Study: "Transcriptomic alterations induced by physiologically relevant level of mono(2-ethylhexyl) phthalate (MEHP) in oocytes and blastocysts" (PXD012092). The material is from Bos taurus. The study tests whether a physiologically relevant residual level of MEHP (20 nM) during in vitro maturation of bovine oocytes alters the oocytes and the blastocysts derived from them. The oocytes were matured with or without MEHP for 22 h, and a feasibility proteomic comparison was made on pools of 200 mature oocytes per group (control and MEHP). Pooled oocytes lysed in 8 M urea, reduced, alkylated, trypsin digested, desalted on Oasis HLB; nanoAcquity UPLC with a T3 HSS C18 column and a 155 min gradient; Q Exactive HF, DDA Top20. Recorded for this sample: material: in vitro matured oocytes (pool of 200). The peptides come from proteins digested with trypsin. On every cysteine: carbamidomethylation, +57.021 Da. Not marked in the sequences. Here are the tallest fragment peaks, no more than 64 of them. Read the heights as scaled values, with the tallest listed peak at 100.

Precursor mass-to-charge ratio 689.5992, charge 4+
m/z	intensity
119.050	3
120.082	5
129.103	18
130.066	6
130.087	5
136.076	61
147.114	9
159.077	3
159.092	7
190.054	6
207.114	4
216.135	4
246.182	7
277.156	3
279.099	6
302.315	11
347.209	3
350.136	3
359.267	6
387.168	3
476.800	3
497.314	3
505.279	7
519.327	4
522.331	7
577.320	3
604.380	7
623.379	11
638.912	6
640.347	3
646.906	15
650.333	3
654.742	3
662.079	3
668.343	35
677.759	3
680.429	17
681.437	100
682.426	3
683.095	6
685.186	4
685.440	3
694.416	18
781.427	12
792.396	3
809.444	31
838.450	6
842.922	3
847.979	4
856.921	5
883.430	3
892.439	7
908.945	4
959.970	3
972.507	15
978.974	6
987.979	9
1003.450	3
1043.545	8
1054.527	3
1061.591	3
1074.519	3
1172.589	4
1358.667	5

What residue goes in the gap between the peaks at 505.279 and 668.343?
The two peaks differ by 163.064; this matches tyrosine (Y), residue mass 163.063.

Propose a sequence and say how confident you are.
KAFTGYLGTDQSKWEAYDATYLVK, near certain

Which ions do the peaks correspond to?
147.114: y1
246.182: y2
359.267: y3
522.331: y4
623.379: y5
694.416: y6
809.444: y7
972.507: y8
1043.545: y9
1172.589: y10
1358.667: y11
908.945: y15++
987.979: y17++
347.209: b3
505.279: b5
668.343: b6
781.427: b7
838.450: b8
1054.527: b10
792.396: b14++
856.921: b15++
892.439: b16++
129.103: y1-H2O
130.087: y1-NH3
842.922: y14-NH3++
978.974: y17-H2O++
650.333: b6-H2O
883.430: b16-H2O++
640.347: a6
159.077: int(TG)
216.135: int(SK)
277.156: int(YL)
279.099: int(YD)
350.136: int(AYD)
387.168: int(WEA)
120.082: imm(F)
136.076: imm(Y)
159.092: imm(W)

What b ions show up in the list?
b3, b5, b6, b7, b8, b10, b14, b15 and b16.

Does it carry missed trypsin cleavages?
Missed cleavages: 2; C-terminal to K1 and K13.

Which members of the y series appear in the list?
y1, y2, y3, y4, y5, y6, y7, y8, y9, y10, y11, y15 and y17.